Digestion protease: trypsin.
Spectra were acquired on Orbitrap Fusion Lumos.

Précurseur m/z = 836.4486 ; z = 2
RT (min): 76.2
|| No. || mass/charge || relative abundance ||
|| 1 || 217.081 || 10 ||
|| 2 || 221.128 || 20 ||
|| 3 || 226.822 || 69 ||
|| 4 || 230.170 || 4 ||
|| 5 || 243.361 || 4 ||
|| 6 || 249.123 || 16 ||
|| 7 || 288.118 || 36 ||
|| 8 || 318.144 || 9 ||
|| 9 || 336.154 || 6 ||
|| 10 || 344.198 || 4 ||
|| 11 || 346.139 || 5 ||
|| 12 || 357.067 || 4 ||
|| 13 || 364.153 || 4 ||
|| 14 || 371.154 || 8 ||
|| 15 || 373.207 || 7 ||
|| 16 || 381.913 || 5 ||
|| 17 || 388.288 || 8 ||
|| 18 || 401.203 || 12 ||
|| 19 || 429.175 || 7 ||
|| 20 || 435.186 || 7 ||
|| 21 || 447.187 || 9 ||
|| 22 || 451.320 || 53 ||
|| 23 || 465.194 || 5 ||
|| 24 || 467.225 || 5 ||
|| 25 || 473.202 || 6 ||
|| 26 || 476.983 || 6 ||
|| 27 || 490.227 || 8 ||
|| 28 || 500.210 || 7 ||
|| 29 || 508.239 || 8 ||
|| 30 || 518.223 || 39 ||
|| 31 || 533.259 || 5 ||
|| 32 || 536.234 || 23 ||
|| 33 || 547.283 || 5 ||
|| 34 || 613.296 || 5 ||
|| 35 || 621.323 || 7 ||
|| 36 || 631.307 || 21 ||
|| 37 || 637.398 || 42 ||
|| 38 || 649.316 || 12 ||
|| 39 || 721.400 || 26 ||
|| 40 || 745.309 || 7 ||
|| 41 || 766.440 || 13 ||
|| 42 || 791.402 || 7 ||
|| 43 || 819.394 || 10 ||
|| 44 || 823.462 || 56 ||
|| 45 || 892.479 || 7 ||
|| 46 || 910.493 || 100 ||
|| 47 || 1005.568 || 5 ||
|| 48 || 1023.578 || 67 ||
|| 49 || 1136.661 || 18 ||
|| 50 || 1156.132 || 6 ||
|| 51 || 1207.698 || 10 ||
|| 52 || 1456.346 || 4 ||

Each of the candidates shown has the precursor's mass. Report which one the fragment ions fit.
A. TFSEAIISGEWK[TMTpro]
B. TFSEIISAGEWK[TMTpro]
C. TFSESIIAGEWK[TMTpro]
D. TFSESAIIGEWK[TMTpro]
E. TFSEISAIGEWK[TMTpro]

Candidate A. Match counts for b and y ions: 13 for A, 8 for B, 8 for C, 8 for D and 8 for E.

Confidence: 0.99
Annotated peaks: 217.081 [internal SE]; 221.128 [a2]; 249.123 [b2]; 288.118 [internal SEA]; 318.144 [b3-H2O]; 336.154 [b3]; 346.139 [internal FSE-H2O]; 364.153 [internal FSE]; 401.203 [internal SEAI]; 435.186 [internal FSEA]; 447.187 [b4-H2O]; 451.320 [y1]; 465.194 [b4]; 508.239 [a5]; 518.223 [b5-H2O]; 536.234 [b5]; 621.323 [a6]; 631.307 [b6-H2O]; 637.398 [y2]; 649.316 [b6]; 766.440 [y3]; 823.462 [y4]; 892.479 [y5-H2O]; 910.493 [y5]; 1005.568 [y6-H2O]; 1023.578 [y6]; 1136.661 [y7]; 1207.698 [y8]